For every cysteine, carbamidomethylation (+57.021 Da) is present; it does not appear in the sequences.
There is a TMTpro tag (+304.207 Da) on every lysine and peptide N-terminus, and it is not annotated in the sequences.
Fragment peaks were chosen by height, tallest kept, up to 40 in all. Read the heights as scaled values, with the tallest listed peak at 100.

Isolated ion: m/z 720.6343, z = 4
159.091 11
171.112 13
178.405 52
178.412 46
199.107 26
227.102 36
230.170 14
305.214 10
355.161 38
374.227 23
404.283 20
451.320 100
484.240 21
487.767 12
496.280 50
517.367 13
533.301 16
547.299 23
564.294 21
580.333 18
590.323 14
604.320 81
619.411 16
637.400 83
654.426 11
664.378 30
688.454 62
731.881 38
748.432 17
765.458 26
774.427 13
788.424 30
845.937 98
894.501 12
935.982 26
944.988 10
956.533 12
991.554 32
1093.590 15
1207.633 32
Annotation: 451.320 [y1 +K] | 637.400 [y2 +W] | 765.458 [y3 +Q] | 894.501 [y4 +E] | 991.554 [y5 +P] | 496.280 [y5++] | 404.283 [b1 +V] | 517.367 [b2 +L] | 654.426 [b3 +H] | 956.533 [b6 +ACA] | 1093.590 [b7 +H] | 547.299 [b7++] | 1207.633 [b8 +N] | 604.320 [b8++] | 731.881 [b11++ +PTG] | 788.424 [b12++ +I] | 845.937 [b13++ +D] | 564.294 [b13+++] | 944.988 [b15++ +PT] | 748.432 [y3-NH3] | 487.767 [y5-NH3++] | 935.982 [b15-H2O++] | 171.112 [int(GI)] | 199.107 [int(PT)] | 227.102 [int(PE)] | 355.161 [int(PEQ)] | 484.240 [int(PTGID)] | 159.091 [immonium W] | 305.214 [tag ion]
Call: VLHACAHNPTGIDPTPEQWK, confident, 99%
Modifications: only the fixed ones
Chemical formula: C116[13C]14H201N31[15N]4O36S
Monoisotopic mass: 2878.5045 Da
Mass error: +1.2 ppm
Intensity explained: 75%
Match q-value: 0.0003
Protein match: Aspartate aminotransferase, cytoplasmic (GOT1, P17174)
Organism: Homo sapiens
Precursor neutral mass: 2878.508 Da
Residues the ladder does not order: A4-A6, P9-G11, P14-T15

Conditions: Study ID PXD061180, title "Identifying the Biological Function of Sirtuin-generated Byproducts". This one is from Homo sapiens. Cleaved with trypsin. Instrument: Orbitrap Fusion Lumos, HCD.